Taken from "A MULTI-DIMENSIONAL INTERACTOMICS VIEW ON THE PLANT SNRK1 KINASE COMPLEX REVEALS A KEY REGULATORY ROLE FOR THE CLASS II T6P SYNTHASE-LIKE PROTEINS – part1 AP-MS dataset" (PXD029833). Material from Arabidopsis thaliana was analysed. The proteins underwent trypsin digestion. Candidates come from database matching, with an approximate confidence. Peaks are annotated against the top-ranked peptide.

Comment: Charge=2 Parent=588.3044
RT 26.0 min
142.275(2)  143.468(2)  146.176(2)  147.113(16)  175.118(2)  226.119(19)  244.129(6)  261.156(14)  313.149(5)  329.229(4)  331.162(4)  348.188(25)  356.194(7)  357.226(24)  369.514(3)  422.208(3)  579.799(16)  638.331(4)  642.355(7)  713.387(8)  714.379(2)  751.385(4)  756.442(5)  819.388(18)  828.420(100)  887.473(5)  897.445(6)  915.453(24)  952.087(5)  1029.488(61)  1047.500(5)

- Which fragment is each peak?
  [(147.113, "y(1)"), (244.129, "y(2)-NH3"), (261.156, "y(2)"), (329.229, "a(3)"), (331.162, "y(3)-NH3"), (348.188, "y(3)"), (357.226, "b(3)"), (642.355, "b(6)"), (713.387, "b(7)"), (819.388, "y(8)"), (828.420, "b(8)"), (897.445, "b(9)-H2O"), (915.453, "b(9)"), (1029.488, "b(10)")]

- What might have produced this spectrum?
  VTRPSTADSNK (almost certain)

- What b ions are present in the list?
  b3, b6, b7, b8, b9 and b10.

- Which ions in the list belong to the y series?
  y1, y2, y3 and y8.

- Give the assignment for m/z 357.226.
  m/z 357.226 is b(3): the first 3 residues (VTR), charge 1+.